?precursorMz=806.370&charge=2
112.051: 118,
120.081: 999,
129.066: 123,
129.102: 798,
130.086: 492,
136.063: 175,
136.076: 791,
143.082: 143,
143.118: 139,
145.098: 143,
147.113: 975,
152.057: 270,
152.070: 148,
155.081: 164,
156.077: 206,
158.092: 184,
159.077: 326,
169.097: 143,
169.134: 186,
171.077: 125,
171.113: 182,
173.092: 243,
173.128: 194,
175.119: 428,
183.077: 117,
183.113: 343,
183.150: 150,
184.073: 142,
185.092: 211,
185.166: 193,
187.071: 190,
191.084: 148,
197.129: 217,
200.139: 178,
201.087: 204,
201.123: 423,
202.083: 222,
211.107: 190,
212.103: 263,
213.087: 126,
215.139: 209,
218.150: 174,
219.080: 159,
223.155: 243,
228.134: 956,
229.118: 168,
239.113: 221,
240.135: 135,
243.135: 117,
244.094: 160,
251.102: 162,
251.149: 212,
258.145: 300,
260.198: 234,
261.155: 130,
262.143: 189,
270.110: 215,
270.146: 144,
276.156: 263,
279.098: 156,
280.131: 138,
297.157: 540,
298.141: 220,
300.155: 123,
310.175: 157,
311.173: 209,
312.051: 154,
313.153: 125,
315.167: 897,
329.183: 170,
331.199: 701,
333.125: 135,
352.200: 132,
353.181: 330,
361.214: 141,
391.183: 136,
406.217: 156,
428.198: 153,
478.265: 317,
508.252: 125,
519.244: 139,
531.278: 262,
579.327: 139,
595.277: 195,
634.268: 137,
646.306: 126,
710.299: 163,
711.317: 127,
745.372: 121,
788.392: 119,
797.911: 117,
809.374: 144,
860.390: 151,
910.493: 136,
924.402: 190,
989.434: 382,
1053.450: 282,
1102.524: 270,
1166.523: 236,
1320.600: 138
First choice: LNSMIEDVDSM[Oxidation]VDK
ID confidence: 0.99
PTMs: oxidation on M11
Formula: C65H110N16O27S2
Explained intensity: 34%
Species: Caenorhabditis elegans
Ions assigned:
* 147.113 = y1
* 262.143 = y2
* 361.214 = y3
* 508.252 = y4
* 595.277 = y5
* 710.299 = y6
* 809.374 = y7
* 924.402 = y8
* 1053.450 = y9
* 1166.523 = y10
* 228.134 = b2
* 315.167 = b3
* 129.102 = y1-H2O
* 130.086 = y1-NH3
* 531.278 = y5-CH4SO
* 646.306 = y6-CH4SO
* 745.372 = y7-CH4SO
* 1102.524 = y10-CH4SO
* 1320.600 = y12-CH4SO
* 211.107 = b2-NH3
* 297.157 = b3-H2O
* 298.141 = b3-NH3
* 428.198 = b4-H2O
* 200.139 = a2
* 333.125 = int(NSM)

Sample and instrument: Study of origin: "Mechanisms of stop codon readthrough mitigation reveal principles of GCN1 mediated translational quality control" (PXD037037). The study covers Caenorhabditis elegans and Homo sapiens. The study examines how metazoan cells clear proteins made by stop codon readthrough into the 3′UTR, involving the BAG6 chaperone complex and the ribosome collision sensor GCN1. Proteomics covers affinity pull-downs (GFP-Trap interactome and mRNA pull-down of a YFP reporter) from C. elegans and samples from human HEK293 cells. Digestion enzyme: trypsin. Mass spectrometer Q Exactive HF, fragmentation HCD.